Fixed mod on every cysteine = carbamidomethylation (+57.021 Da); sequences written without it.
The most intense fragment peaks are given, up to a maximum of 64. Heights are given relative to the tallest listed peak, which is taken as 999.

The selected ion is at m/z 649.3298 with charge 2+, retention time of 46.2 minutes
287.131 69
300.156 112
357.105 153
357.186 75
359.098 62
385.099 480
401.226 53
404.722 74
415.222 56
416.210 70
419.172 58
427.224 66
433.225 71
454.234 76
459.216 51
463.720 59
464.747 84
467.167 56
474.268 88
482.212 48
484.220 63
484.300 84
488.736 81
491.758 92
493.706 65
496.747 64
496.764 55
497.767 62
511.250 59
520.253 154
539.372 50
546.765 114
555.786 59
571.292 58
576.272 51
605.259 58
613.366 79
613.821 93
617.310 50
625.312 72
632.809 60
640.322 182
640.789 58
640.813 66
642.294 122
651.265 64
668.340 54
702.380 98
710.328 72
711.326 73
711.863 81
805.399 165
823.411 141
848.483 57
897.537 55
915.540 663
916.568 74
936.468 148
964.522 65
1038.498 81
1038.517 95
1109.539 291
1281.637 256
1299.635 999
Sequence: AHDWLSLTGGAIG, probable
Mods: none | Formula: C58H88N16O18 | From protein: Acetolactate synthase (CCNA_00397, A0A0H3C5S6) | Residues the ladder does not order: H2-S6, T8-G10, I12-G13
Peak identities: y12(2+) = 613.82, p-H2O(2+) = 640.32, p-NH3(2+) = 640.81, b6 = 710.33, b7-H2O = 805.40, b7 = 823.41, b10 = 1038.50, b11 = 1109.54

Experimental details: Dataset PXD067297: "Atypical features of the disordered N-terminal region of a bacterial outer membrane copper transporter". Species sampled: Caulobacter vibrioides NA1000. Recorded for this sample: strain: NA1000; medium: PYE. Proteolysis: trypsin. Spectra were acquired on timsTOF Pro.